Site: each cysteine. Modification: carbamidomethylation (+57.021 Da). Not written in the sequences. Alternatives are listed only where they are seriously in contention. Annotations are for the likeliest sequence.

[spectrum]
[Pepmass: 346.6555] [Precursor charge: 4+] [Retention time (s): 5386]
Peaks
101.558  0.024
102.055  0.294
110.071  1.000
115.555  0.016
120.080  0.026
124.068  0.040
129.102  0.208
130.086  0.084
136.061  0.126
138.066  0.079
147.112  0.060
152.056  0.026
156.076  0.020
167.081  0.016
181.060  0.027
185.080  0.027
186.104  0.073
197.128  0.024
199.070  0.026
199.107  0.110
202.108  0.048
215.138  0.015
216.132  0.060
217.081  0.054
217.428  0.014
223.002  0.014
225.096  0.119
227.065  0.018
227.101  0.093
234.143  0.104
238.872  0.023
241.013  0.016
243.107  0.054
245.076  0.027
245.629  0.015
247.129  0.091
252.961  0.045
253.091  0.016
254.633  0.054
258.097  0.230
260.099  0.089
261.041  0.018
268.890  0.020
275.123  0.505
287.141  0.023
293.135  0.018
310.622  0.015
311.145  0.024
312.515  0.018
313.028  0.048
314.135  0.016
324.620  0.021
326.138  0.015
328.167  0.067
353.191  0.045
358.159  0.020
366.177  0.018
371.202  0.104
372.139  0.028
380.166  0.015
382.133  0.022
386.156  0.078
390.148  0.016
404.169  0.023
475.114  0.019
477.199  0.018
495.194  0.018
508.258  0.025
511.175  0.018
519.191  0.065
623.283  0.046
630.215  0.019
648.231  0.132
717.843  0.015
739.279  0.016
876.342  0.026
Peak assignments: 147.11 y1 +K, 234.14 y2 +S, 371.20 y3 +H, 186.10 y3^2, 508.26 y4 +H, 254.63 y4^2, 623.28 y5 +D, 275.12 b2 +HH, 138.07 b2^2, 404.17 b3 +E, 519.19 b4 +D, 260.10 b4^2, 648.23 b5 +E, 324.62 b5^2, 876.34 b7 +ID, 129.10 y1-H2O, 130.09 y1-NH3, 216.13 y2-H2O, 353.19 y3-H2O, 245.63 y4-H2O^2, 386.16 b3-H2O, 630.22 b5-H2O, 247.13 a2, 217.08 int. ED-CO, 225.10 int. HS, 227.07 int. ED-H2O, 245.08 int. ED, 253.09 int. DH, 358.16 int. DEI, 366.18 int. IDH, 382.13 int. HED, 390.15 int. DHH, 511.18 int. HEDE, 102.06 Imm-E, 110.07 Imm-H
Putative peptide: HHEDEIDHHSK
Confidence in the match: almost certain
Formula: C57H82N20O21
Calculated mass: 1382.5963 Da
Precursor error: -2.5 ppm
Bond coverage: 9 of 10
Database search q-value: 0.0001
Measured neutral mass: 1382.593 Da
Residues the ladder does not order: none

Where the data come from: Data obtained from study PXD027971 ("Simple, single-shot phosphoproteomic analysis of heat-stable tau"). Species listed for the study: Macaca mulatta and Rattus norvegicus. Enzymatic digestion was performed using trypsin. Instrument used: Q Exactive.